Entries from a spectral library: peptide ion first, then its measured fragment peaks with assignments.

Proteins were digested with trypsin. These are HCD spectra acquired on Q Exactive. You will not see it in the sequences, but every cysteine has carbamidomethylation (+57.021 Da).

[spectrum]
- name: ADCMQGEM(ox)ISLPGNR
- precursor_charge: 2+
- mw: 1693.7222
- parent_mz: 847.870
#Mass;Int.;label
185.057;4;
185.165;9;
187.072;6;b_2
204.135;7;
212.103;22;
213.160;6;
214.463;4;
216.113;8;
244.166;5;
246.128;4;
261.155;4;
276.063;5;int DC
315.143;9;
317.130;6;int MQG
334.106;5;int GEM(ox)
347.103;37;b_3
358.106;4;
367.209;6;
372.166;8;
395.207;6;
410.198;6;
426.210;24;y_4-NH3
443.237;100;y_4
445.139;7;
466.277;8;
556.324;16;y_5
566.259;5;
584.324;6;
606.197;6;b_5
643.354;31;y_6
725.361;9;
756.436;19;y_7
830.366;5;
839.476;10;y_8-CH4SO
963.481;6;
1025.544;39;y_10-CH4SO
1089.535;7;y_10
1135.565;6;
1153.607;9;
1284.645;6;y_12-CH4SO
Conf.: 98%

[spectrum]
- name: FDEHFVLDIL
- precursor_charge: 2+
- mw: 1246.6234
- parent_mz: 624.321
#Mass;Int.;label
181.098;11;
199.181;6;
201.124;71;
209.092;8;
215.139;12;
219.149;8;
221.103;8;
229.118;12;
233.165;11;
235.107;7;a_2
239.114;7;
244.092;8;
245.187;15;y_2
249.099;16;
257.142;7;
262.140;12;
267.109;51;
285.135;31;
303.698;6;
306.702;7;
349.735;7;
366.187;10;
374.178;15;
382.135;9;int DEH
396.168;16;int EHF-H2O
414.177;43;int EHF
501.213;53;a_4
529.204;100;b_4
599.085;9;
607.286;9;
613.325;10;
628.273;16;
631.258;12;
648.278;78;a_5
676.273;95;b_5
744.774;9;
747.346;17;a_6
775.341;86;b_6
888.423;16;b_7
1003.445;54;b_8
Conf.: 99%

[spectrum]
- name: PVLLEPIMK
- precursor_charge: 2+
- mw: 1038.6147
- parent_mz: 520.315
#Mass;Int.;label
183.150;22;int PI-CO
185.165;7;int VL-CO
187.144;13;
197.128;50;b_2
199.180;11;int LL-CO
211.144;28;int PI
213.160;12;int VL
214.155;18;
227.176;6;int LL
233.165;35;
245.129;12;
260.143;5;y_2-H2O
261.161;13;
278.153;50;y_2
290.152;25;
294.183;5;
310.213;28;b_3
318.182;16;
340.188;7;int LEP
342.186;14;int PIM
356.217;6;int LLE
398.181;12;
441.692;6;
453.274;13;int LLEP
463.702;12;
488.291;100;y_4
508.299;7;
513.981;6;
514.301;44;
514.634;32;
514.968;13;
552.338;7;b_5
599.322;18;y_5-H2O
629.287;6;
649.392;5;b_6
700.332;5;
730.415;19;y_6
797.377;19;
843.496;27;y_7
942.564;7;y_8
Conf.: 99%